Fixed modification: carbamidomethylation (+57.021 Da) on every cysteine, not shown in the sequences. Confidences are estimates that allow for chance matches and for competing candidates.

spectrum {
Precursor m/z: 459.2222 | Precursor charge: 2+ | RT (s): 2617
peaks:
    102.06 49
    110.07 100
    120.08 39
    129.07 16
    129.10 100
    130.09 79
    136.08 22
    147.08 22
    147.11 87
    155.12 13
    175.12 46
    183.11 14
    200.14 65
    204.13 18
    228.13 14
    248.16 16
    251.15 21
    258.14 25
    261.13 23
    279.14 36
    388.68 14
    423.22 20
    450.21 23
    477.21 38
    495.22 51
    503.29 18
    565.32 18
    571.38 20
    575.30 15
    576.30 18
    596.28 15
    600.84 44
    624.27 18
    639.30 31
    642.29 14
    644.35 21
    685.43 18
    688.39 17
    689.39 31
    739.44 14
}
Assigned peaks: y1 +K = 147.11, y3 +FE = 423.22, b4 = 495.22, b5 +F = 642.29, y1-H2O = 129.10, y1-NH3 = 130.09, y2-H2O = 258.14, b4-H2O = 477.21, b5-H2O = 624.27, a1 = 102.06, precursor-H2O++ = 450.21, imm H = 110.07, imm F = 120.08
Possible peptides:
- EVHEFEK	0.85
Mods: none
Formula: C41H60N10O14
Error: +0.9 ppm
Explained intensity: 51%
Cleavages seen: 3 of 6
Precursor neutral mass: 916.430 Da

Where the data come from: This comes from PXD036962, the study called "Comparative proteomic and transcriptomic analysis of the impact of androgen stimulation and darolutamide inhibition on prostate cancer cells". Organism(s): Homo sapiens. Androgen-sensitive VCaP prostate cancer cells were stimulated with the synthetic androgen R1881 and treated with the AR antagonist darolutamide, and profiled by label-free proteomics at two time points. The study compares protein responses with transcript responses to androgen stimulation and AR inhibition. Sample details: strain: VCaP; material: prostate cancer cell line. Digest: trypsin. Recorded with HCD fragmentation (instrument: Q Exactive Plus).